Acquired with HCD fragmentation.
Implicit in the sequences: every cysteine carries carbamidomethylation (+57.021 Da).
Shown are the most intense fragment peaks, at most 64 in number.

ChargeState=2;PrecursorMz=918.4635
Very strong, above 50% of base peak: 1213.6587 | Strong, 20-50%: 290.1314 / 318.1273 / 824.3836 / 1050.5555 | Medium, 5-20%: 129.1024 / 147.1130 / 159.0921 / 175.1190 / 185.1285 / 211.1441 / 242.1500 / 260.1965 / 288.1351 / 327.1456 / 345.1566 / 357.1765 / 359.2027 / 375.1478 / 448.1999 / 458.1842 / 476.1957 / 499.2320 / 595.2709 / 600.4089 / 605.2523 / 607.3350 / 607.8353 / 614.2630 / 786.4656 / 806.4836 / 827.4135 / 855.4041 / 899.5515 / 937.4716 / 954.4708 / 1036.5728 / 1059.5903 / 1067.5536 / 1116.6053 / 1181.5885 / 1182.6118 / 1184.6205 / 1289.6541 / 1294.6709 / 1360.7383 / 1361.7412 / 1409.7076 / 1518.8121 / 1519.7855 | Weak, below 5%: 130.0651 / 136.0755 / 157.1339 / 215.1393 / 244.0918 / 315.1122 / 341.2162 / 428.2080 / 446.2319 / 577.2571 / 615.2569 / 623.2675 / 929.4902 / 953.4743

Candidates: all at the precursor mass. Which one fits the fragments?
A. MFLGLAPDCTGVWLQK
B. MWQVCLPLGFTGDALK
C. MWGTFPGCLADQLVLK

Choice C, MWGTFPGCLADQLVLK. Totals of matched b and y ions: 1 for A, 4 for B and 15 for C.

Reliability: 0.99
Identified fragments: 129.10: y1-18, 147.11: y1, 157.13: internal LA-28, 159.09: immonium W, 185.13: internal LA, 242.15: internal QL, 244.09: internal DQ, 260.20: y2, 290.13: a2, 315.11: internal PGC, 318.13: b2, 327.15: internal WGT-18, 341.22: internal QLV, 345.16: internal WGT, 357.18: internal DQL, 375.15: b3, 448.20: a4, 458.18: b4-18, 476.20: b4, 499.23: internal PGCLA, 595.27: a5, 600.41: y5, 605.25: b5-18, 607.34: y11(2+), 607.84: y11(2+)+i, 614.26: internal PGCLAD, 623.27: b5, 786.47: y7, 899.55: y8, 1059.59: y9, 1116.61: y10, 1213.66: y11, 1360.74: y12, 1518.81: y14